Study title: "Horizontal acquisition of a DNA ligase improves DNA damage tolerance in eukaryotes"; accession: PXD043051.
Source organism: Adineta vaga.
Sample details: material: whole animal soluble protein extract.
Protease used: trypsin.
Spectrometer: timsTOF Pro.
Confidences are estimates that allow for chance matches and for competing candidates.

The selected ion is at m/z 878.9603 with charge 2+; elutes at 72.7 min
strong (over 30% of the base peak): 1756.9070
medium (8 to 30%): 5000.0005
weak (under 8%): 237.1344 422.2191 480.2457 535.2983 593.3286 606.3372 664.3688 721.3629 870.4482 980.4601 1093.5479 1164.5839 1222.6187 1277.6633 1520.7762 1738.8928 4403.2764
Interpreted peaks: 237.1344 b2; 422.2191 b5; 480.2457 y4; 535.2983 b6; 593.3286 y5; 606.3372 b7; 664.3688 y6; 721.3629 b8; 870.4482 precursor-NH3 2+; 980.4601 b10; 1093.5479 b11; 1164.5839 b12; 1222.6187 y11; 1277.6633 b13; 1520.7762 y15; 1756.9070 precursor
Proposed peptide: HVAGGLADC(cam)VLALGFEK
Confidence in the match: confident, 99%
PTMs: carbamidomethylation on C9
Elemental formula: C78H125N21O23S
Monoisotopic mass: 1755.8978 Da
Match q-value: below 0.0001
Neutral mass: 1755.906 Da
Stretches of unproven order: H1-V2, A3-G5, C9-V10, G14-K17